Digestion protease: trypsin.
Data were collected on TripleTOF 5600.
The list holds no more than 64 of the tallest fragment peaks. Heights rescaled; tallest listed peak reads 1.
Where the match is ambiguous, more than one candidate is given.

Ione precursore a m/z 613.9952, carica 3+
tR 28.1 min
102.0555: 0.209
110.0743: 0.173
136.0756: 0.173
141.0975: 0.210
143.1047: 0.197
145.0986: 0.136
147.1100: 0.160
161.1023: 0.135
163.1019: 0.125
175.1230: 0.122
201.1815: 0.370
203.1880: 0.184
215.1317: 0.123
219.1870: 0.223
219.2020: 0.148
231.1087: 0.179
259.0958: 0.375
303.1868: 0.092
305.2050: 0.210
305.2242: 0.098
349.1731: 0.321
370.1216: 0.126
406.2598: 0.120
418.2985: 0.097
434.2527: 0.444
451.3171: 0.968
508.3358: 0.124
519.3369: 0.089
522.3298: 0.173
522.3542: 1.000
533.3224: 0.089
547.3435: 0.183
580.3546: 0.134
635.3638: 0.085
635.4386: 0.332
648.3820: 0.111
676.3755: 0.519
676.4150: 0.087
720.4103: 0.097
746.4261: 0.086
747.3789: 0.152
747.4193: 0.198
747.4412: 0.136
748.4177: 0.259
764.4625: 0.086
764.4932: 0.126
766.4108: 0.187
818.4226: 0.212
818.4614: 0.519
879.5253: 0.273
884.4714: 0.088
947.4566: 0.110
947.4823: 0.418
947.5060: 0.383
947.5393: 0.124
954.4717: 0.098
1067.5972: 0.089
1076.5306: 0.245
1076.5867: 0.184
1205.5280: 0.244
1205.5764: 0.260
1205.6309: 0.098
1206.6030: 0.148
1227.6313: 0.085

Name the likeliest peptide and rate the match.
#1 [+304.2054]-ELEAAEEEIAK[+304.2054], probability 99%

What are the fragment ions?
y_1 (451.32), y_2 (522.35), y_3 (635.44), y_4 (764.49), b_1 (434.25), b_2 (547.34), b_3 (676.38), b_4 (747.42), b_5 (818.46), b_6 (947.51), b_7 (1076.53), b_8 (1205.58), y_4-NH3 (747.44), y_7-NH3 (1076.59), a_1 (406.26), a_2 (519.34), a_3 (648.38), internal-EE (259.10), imm. E (102.06)

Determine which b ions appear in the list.
b1, b2, b3, b4, b5, b6, b7 and b8.

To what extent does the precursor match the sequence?
With a calculated m/z of 614.0102, the error comes to -24.4 ppm.

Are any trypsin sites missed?
No, none.